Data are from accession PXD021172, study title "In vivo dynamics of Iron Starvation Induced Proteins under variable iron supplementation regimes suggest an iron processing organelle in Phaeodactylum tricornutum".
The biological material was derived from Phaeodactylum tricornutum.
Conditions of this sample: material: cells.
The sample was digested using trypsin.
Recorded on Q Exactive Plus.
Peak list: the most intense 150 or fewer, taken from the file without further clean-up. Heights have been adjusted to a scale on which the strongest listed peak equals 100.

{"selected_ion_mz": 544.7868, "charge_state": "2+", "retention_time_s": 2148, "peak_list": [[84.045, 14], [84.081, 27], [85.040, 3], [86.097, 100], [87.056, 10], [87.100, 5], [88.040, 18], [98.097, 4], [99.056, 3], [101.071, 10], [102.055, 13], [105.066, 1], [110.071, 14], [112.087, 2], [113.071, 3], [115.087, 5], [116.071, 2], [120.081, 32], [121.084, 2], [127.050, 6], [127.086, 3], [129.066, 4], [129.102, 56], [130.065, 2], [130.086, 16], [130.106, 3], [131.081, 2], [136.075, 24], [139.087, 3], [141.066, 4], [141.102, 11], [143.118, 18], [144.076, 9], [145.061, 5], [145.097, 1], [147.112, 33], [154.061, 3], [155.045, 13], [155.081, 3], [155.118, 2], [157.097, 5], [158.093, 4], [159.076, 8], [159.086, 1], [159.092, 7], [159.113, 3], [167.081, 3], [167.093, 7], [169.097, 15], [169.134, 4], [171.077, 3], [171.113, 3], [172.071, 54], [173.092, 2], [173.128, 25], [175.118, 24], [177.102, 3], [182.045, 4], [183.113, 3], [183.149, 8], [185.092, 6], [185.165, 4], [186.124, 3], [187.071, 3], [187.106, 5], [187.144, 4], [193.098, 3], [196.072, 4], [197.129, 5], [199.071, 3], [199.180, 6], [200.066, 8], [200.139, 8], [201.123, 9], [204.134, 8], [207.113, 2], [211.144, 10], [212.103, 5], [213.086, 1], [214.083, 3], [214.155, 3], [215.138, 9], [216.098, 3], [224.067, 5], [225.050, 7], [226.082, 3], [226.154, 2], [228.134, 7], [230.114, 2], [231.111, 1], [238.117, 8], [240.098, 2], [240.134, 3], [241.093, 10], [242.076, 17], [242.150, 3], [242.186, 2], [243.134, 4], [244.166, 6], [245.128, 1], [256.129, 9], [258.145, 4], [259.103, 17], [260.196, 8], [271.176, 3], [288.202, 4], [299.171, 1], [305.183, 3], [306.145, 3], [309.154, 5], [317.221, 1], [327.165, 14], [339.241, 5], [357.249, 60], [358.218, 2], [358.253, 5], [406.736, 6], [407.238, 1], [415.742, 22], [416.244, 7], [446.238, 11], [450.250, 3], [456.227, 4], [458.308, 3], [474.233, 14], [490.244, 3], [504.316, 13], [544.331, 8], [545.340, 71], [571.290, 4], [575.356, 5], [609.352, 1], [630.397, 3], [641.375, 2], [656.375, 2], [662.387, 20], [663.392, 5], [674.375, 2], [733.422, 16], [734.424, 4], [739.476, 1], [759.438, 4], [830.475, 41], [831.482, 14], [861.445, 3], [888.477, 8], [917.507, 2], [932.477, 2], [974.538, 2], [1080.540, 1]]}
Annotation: 147.112 is y1, 260.196 is y2, 357.249 is y3, 504.316 is y4, 575.356 is y5, 662.387 is y6, 733.422 is y7, 830.475 is y8, 415.742 is y8^2, 917.507 is y9, 172.071 is b2, 259.103 is b3, 129.102 is y1-18, 130.086 is y1-17, 242.186 is y2-18, 339.241 is y3-18, 406.736 is y8-18^2, 450.250 is y9-18^2, 154.061 is b2-18, 155.045 is b2-17, 241.093 is b3-18, 242.076 is b3-17, 87.056 is a1, 144.076 is a2, 231.111 is a3, 127.050 is int(GS-18), 131.081 is int(AS-28), 141.066 is int(AS-18), 141.102 is int(PA-28), 145.061 is int(GS), 157.097 is int(SP-28), 159.076 is int(AS), 167.081 is int(SP-18), 169.097 is int(PA), 183.149 is int(PL-28), 185.092 is int(SP), 211.144 is int(PL), 212.103 is int(ASA-18), 230.114 is int(ASA), 238.117 is int(SPA-18), 245.128 is int(FP), 256.129 is int(SPA), 306.145 is int(SAF), 327.165 is int(PASA), 474.233 is int(PASAF), 84.081 is immonium K-17, 86.097 is immonium L/I, 120.081 is immonium F, 87.100 is immonium L/I M+1, 121.084 is immonium F M+1, 130.106 is y1-18 M+1, 358.253 is y3 M+1, 407.238 is y8-18^2 M+1, 416.244 is y8^2 M+1, 663.392 is y6 M+1, 734.424 is y7 M+1, 831.482 is y8 M+1
Candidates, best first:
1. NGSPASAFPLK [fairly high, 90%]
PTMs: none
Chemical formula: C49H77N13O15
Error: -6.6 ppm
Matched intensity: 60%
Bonds covered: 9 of 10
Specificity: one end was not made by the enzyme